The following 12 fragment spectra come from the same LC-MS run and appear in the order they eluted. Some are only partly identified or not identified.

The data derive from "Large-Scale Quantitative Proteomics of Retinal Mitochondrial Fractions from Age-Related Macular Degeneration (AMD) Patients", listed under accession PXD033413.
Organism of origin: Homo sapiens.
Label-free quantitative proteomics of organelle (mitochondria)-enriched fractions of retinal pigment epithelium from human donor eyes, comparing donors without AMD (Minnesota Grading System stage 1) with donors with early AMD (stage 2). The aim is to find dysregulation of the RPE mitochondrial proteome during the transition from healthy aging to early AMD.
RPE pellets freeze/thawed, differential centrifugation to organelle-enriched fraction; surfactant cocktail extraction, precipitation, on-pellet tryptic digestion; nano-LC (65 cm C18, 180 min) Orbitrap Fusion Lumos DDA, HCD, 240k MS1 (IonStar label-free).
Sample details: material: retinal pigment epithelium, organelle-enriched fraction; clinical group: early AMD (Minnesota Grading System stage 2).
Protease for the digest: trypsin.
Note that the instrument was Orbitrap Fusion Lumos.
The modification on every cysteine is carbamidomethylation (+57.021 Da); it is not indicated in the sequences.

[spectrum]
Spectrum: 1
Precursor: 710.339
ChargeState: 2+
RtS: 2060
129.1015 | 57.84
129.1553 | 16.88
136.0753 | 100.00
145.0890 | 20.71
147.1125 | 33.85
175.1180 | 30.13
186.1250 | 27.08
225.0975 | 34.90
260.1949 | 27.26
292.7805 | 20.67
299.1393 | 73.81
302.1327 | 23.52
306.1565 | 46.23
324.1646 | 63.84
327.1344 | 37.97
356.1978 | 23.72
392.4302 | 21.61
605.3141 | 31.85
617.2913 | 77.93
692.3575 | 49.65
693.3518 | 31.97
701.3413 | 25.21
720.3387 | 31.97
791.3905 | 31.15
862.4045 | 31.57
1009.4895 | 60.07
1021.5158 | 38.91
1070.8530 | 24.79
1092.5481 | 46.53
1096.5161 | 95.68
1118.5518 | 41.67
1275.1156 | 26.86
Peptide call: SVHSFAADSEELK - very strong
Theoretical neutral mass: 1418.6678 Da
From protein: FYVE, RhoGEF and PH domain-containing protein 4 (FGD4, Q96M96)
Explained peaks:
y10	1096.5161
y11^2	617.2913
b3	324.1646
y9	1009.4895
y1-18	129.1015
b3-18	306.1565
int HS	225.0975
y1	147.1125
y6	720.3387
y5	605.3141
y8	862.4045
y7	791.3905
y2	260.1949
prec-18^2	701.3413

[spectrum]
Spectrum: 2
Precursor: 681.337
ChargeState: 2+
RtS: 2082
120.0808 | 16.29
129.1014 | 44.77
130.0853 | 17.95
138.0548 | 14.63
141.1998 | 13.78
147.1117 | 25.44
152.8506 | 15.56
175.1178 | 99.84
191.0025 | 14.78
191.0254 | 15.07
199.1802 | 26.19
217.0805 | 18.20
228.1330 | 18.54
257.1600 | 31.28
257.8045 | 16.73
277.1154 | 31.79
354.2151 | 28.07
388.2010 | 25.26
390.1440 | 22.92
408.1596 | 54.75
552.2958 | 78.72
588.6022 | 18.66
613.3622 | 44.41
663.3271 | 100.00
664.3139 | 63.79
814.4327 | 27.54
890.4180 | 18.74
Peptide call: KAGMQFTM[Oxidation]LYR - moderate / KAGM[Oxidation]QFTMLYR - very weak
These differ only in where the modification sits.
From protein: Isoform 12 of Sorbin and SH3 domain-containing protein 1 (SORBS1, Q9BX66-12)
Explained peaks, assuming the first:
b6	663.3271
y1	175.1178
b3	257.1600
b4	388.2010
F immonium	120.0808

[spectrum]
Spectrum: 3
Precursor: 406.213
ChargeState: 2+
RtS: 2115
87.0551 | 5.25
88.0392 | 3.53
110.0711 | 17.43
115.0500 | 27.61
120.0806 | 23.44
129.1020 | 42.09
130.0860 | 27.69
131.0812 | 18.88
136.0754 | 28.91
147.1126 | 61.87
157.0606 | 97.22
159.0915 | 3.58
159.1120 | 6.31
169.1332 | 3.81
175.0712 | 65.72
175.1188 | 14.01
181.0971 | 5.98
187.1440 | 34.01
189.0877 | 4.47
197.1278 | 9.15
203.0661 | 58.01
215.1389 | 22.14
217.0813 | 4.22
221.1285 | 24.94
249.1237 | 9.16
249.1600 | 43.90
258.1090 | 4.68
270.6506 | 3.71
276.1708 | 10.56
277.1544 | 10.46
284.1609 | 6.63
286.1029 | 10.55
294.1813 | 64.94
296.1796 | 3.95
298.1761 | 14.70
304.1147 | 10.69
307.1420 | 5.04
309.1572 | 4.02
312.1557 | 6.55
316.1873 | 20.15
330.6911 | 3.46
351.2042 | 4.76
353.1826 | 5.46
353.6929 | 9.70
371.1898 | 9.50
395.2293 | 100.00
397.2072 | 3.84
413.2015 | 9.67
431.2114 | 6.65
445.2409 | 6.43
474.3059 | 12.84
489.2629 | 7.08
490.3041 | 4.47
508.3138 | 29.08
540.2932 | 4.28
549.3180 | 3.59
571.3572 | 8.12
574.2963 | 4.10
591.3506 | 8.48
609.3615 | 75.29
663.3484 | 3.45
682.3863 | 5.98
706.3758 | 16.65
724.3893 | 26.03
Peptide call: SDTITFK - very strong
Theoretical neutral mass: 810.4123 Da
From protein: Carnitine O-palmitoyltransferase 2, mitochondrial (CPT2, P23786)
Explained peaks:
y3	395.2293
y5	609.3615
a2	175.0712
y2	294.1813
y1	147.1126
b2	203.0661
y1-18	129.1020
int TI-28	187.1440
y4	508.3138
y1-17	130.0860
y6	724.3893
int TF-28	221.1285
F immonium	120.0806
int TI	215.1389
int TIT	316.1873
y6-18	706.3758
int TIT-18	298.1761
b3	304.1147
y2-18	276.1708
b3-18	286.1029
y2-17	277.1544
y6-18^2	353.6929
int TF	249.1237
int TI-18	197.1278
y5-18	591.3506
int DTIT	431.2114
y4-18	490.3041
int DT-28	189.0877
int DT	217.0813
y5-18^2	296.1796
prec-18^2	397.2072
D immonium	88.0392

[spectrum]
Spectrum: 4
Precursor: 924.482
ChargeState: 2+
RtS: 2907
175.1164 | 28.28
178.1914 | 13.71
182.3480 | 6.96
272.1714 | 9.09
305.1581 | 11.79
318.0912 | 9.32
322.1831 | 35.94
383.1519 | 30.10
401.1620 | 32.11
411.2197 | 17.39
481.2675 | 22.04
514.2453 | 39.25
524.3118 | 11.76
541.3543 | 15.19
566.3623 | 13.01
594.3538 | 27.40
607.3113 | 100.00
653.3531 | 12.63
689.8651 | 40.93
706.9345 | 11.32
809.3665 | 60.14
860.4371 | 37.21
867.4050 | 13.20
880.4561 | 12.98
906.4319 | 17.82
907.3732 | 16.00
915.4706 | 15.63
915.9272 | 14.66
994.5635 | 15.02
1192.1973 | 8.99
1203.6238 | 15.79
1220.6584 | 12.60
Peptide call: VGPTDGTPEPQVELRPR - strong
Theoretical neutral mass: 1846.9537 Da
From protein: Piezo-type mechanosensitive ion channel component 1 (PIEZO1, Q92508)
Explained peaks:
y12^2	689.8651
y1	175.1164
y10-17	1203.6238
prec-18^2	915.4706
y4	541.3543
y8	994.5635
y10	1220.6584
y2	272.1714

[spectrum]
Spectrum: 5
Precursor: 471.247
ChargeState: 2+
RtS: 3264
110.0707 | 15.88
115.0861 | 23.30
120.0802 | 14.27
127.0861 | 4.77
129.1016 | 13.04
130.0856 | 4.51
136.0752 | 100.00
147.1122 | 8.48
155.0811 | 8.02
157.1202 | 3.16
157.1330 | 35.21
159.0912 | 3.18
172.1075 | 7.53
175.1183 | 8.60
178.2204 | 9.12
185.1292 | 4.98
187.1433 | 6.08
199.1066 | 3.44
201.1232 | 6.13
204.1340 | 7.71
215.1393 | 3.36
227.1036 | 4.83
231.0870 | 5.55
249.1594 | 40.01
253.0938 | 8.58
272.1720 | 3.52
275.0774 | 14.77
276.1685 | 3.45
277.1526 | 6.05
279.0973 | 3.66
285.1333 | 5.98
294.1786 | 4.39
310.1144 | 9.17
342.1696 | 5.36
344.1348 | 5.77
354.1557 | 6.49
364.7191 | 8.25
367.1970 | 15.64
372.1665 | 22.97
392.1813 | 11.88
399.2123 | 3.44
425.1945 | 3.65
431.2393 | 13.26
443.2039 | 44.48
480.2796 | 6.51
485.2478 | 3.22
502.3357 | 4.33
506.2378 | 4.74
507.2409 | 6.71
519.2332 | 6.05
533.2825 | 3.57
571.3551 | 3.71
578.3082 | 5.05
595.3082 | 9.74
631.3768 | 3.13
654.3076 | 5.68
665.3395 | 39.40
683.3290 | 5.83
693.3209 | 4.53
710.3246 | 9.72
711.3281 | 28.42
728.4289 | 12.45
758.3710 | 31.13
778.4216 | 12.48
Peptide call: YLSFHFK - very strong
Theoretical neutral mass: 940.4807 Da
From protein: Biliverdin reductase A (BLVRA, P53004)
Explained peaks:
Y immonium	136.0752
a2	249.1594
y5	665.3395
int SFH	372.1665
H immonium	110.0707
F immonium	120.0802
y3	431.2393
y1-18	129.1016
y6	778.4216
y1	147.1122
int SFH-18	354.1557
b2	277.1526
int SFHF	519.2332
y4	578.3082
y1-17	130.0856
y2	294.1786
y2-18	276.1685
int LSFH	485.2478
Probable co-eluting peptide: AIYDIYGK (2+), giving b2 185.1292, y2 204.1340, y3 367.1970, y4 480.2796, y5 595.3082, y6 758.3710

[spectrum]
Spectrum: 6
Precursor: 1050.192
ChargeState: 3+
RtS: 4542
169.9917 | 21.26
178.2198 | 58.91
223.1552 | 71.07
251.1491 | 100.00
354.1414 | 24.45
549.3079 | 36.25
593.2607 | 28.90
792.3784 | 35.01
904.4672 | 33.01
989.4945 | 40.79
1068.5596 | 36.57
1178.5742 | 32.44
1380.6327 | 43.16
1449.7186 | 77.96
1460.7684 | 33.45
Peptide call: HLGQIENYLQTSSLLASDHHLTEEERK - weak
Explained peaks:
b2	251.1491
y25^2	1449.7186
a2	223.1552
y11	1380.6327
b9	1068.5596
b5	549.3079
y7	904.4672
y9	1178.5742

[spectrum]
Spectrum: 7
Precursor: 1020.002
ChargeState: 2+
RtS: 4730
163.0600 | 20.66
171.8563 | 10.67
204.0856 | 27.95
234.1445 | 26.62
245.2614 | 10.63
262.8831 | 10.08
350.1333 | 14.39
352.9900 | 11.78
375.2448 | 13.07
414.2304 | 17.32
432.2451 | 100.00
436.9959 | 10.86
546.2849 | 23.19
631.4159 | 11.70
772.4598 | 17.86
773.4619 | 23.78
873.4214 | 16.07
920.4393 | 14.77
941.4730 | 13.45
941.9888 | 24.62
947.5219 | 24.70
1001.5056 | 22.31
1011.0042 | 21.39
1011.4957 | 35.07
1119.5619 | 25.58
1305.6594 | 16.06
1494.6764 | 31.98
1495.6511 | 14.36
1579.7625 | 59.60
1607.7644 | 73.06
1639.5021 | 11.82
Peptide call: RYPNVFGIGDCTNLPTSK - strong
Theoretical neutral mass: 2037.9942 Da
From protein: Sulfide:quinone oxidoreductase, mitochondrial (SQOR, Q9Y6N5)
Explained peaks:
y4	432.2451
b14	1607.7644
a14	1579.7625
prec-17^2	1011.4957
b13	1494.6764
y2	234.1445
b10	1119.5619
prec-18^2	1011.0042
y4-18	414.2304

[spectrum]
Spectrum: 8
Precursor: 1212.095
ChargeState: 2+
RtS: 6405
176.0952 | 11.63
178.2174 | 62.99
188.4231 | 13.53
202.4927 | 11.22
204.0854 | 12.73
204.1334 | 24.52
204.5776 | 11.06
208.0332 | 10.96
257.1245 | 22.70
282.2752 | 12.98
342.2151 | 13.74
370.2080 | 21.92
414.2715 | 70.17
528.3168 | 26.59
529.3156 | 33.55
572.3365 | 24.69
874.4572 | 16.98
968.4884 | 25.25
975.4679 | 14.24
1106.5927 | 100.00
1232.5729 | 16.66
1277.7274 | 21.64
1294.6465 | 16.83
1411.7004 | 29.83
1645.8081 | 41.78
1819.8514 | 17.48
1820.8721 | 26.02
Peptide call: AANLYASSPHSDFLDYVSAPIGK - strong
Theoretical neutral mass: 2422.1805 Da
From protein: Hydroxyacid-oxoacid transhydrogenase, mitochondrial (ADHFE1, Q8IWW8)
Explained peaks:
y4	414.2715
y15	1645.8081
y13	1411.7004
y6	572.3365
y2	204.1334
b3	257.1245
b4	370.2080
y17	1819.8514

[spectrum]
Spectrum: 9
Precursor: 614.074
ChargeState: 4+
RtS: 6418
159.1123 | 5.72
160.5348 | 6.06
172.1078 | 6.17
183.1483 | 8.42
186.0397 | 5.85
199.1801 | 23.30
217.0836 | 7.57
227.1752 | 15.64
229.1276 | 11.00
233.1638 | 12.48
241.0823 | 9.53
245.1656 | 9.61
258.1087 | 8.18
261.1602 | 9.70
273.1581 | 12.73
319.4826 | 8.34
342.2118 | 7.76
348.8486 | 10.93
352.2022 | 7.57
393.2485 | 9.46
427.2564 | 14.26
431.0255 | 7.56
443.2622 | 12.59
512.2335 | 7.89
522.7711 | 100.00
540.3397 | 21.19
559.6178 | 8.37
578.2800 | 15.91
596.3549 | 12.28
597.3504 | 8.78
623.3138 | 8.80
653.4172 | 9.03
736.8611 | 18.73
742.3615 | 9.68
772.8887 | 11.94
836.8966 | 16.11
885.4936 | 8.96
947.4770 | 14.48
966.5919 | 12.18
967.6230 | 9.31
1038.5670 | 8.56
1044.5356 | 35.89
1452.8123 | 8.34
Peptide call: LLEALLQEAGLEEPPVQHSSHR - strong
Theoretical neutral mass: 2452.2710 Da
From protein: Phospholipid-transporting ATPase ABCA7 (ABCA7, Q8IZY2)
Explained peaks:
y9^2	522.7711
y9	1044.5356
a2	199.1801
b5	540.3397
y13^2	736.8611
y15^2	836.8966
y10-18^2	578.2800
b2	227.1752
y8	947.4770
b4	427.2564
y9^3	348.8486
b6	653.4172
b10	1038.5670
int QE	258.1087

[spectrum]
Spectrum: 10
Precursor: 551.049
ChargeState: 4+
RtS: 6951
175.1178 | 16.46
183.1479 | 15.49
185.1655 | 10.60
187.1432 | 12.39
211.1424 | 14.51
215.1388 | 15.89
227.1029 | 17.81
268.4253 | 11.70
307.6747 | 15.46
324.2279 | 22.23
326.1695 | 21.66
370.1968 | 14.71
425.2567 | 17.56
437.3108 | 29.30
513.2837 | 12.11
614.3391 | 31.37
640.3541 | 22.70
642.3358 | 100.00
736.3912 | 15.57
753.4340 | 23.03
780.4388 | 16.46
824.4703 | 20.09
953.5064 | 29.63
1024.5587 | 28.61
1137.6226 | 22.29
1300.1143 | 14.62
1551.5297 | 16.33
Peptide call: SGRPPFPPEVLAEALNTHLR - very strong
Theoretical neutral mass: 2200.1753 Da
From protein: tRNA pseudouridine synthase-like 1 (PUSL1, Q8N0Z8)
Explained peaks:
b6	642.3358
a6	614.3391
y8	953.5064
y9	1024.5587
y6	753.4340
y5	640.3541
y10	1137.6226
int PEV	326.1695
y7	824.4703
int PE	227.1029
y3	425.2567
y1	175.1178
y14^2	780.4388
b7^2	370.1968

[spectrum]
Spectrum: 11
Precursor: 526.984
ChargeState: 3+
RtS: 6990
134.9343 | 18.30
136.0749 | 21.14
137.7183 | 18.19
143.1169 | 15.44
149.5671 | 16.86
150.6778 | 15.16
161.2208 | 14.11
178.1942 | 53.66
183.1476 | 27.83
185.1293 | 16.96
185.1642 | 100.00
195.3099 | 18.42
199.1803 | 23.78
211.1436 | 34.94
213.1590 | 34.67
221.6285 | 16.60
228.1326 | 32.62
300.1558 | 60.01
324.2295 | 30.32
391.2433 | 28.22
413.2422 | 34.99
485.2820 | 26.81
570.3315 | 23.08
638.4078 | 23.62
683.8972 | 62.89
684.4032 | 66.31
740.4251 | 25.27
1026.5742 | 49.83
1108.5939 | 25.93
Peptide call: VLGGLLGGHSLAIMLK - strong
Theoretical neutral mass: 1577.9327 Da
From protein: ER degradation-enhancing alpha-mannosidase-like protein 3 (EDEM3, Q9BZQ6)
Explained peaks:
a2	185.1642
y14^2 13C	684.4032
y14^2	683.8972
y10	1026.5742
b2	213.1590
int LGG	228.1326
y9^2	485.2820
y11^2	570.3315

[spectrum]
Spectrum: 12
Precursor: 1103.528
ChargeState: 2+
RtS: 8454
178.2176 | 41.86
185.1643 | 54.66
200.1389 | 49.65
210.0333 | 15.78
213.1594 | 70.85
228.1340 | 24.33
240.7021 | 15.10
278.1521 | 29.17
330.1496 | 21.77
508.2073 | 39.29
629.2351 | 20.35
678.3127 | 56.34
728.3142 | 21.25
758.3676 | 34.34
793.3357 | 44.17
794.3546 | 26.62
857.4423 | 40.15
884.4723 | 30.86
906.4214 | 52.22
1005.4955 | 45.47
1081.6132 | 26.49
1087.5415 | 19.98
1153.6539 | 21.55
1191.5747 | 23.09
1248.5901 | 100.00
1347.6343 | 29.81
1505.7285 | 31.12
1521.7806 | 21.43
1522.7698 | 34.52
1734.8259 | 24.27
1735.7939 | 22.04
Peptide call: VLVCGGDGTVGWVLDAVDDMK - very strong
Theoretical neutral mass: 2205.0446 Da
From protein: Diacylglycerol kinase epsilon (DGKE, P52429)
Explained peaks:
y11	1248.5901
b2	213.1594
y6	678.3127
a2	185.1643
y8	906.4214
y9	1005.4955
y7	793.3357
y4	508.2073
y14	1505.7285
y2	278.1521
y10	1191.5747